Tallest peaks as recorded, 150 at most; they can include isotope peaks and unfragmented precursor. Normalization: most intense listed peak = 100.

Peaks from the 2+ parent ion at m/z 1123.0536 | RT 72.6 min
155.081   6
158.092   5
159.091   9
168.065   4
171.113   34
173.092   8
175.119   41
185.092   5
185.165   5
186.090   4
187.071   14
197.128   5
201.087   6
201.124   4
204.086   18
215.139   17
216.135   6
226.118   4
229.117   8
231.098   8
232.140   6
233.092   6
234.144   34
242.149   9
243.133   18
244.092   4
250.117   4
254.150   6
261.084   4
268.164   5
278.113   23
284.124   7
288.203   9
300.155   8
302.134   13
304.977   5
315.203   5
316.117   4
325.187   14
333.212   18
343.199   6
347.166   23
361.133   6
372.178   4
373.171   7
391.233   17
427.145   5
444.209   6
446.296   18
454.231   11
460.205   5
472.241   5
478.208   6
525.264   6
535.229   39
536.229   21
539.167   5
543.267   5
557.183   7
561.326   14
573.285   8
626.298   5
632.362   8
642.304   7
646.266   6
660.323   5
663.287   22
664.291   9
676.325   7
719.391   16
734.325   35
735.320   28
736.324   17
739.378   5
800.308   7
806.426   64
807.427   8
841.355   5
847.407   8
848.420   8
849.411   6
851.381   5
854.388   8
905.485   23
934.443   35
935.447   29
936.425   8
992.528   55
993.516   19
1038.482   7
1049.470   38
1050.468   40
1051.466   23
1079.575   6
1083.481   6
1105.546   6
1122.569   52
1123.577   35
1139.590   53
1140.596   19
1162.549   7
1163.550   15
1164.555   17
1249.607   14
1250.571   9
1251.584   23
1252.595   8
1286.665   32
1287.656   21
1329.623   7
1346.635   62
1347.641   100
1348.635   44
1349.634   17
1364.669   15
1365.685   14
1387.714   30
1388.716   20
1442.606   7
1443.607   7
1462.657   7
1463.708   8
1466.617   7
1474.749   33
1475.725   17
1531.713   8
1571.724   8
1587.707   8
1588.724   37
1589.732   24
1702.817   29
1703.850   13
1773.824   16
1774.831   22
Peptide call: AVATEANNSTFFSVSSADLVSK
Match probability: 99%
PTMs: none | Matched intensity: 30% | Backbone bonds with an ion: 18 of 21 | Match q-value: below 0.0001 | Protein: vesicle-fusing ATPase (DPMN_176516, A0A9D4E720) | Position in protein: 180-201 | Species: Dreissena polymorpha | Precursor neutral mass: 2244.093 Da | Residues the ladder does not order: A1-V2, S21-K22
Fragment assignments:
* 806.43 = y8
* 992.53 = y10
* 1139.59 = y11
* 171.11 = b2
* 234.14 = y2
* 1474.75 = y14
* 1286.67 = y12
* 1387.71 = y13
* 1702.82 = y16
* 905.49 = y9
* 1388.72 = y13 M+1
* 1140.60 = y11 M+1
* 333.21 = y3
* 446.30 = y4
* 719.39 = y7
* 325.19 = b4-H2O
* 561.33 = y5
* 302.13 = internal ATE
* 454.23 = b5-H2O
* 242.15 = b3
* 632.36 = y6
* 300.16 = internal ADL
* 807.43 = y8 M+1
* 373.17 = internal ATEA
* 284.12 = internal ATE-H2O
* 216.14 = y2-H2O
* 361.13 = internal SSAD
* 343.20 = b4
* 525.26 = b6-H2O
* 841.36 = b9-NH3
* 543.27 = b6
* 472.24 = b5
* 315.20 = y3-H2O

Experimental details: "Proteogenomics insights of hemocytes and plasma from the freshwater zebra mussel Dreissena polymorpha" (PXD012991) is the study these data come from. Derived from Dreissena polymorpha. Proteins were subjected to digestion with trypsin. The spectra were recorded on Q Exactive.